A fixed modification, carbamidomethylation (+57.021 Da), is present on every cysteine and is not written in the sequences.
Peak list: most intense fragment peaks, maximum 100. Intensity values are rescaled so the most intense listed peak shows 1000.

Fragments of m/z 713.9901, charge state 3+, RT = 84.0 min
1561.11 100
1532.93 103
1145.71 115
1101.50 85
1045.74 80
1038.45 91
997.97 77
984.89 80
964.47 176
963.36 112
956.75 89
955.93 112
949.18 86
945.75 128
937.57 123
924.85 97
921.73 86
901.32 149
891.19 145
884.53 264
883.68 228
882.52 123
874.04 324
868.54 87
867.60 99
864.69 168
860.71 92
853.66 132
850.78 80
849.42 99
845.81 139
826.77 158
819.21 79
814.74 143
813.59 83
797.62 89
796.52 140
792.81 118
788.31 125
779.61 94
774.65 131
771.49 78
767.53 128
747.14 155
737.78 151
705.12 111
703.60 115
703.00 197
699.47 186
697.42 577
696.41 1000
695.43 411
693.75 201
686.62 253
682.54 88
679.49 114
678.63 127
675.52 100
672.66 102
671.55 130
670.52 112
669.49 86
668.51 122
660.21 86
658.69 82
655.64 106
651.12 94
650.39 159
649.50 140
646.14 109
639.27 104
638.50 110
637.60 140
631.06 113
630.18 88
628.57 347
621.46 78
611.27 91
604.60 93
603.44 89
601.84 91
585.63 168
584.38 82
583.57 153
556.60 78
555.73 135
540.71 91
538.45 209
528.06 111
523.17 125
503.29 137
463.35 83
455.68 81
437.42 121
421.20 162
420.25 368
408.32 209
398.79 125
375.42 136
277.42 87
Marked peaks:
- y3, 375.42
- y4, 538.45
- y10 2+, 555.73
- y11-H2O 2+, 628.57
- y11 2+, 637.60
- b5, 649.50
- y12 2+, 703.00
- y7, 767.53
- b7-H2O, 849.42
- y8, 882.52
- b15 2+, 883.68
Suggested sequence: LMWAFSMYDLDGN(deam)GYISR
How sure: medium, 80%
Not ruled out: none in contention

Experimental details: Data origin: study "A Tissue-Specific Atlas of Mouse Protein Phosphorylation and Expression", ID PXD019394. The sample is from Mus musculus. The sample was digested using trypsin. The measurements used LTQ Orbitrap as the mass spectrometer and CID for fragmentation. Low-resolution MS/MS; allow 0.5 m/z on fragment masses.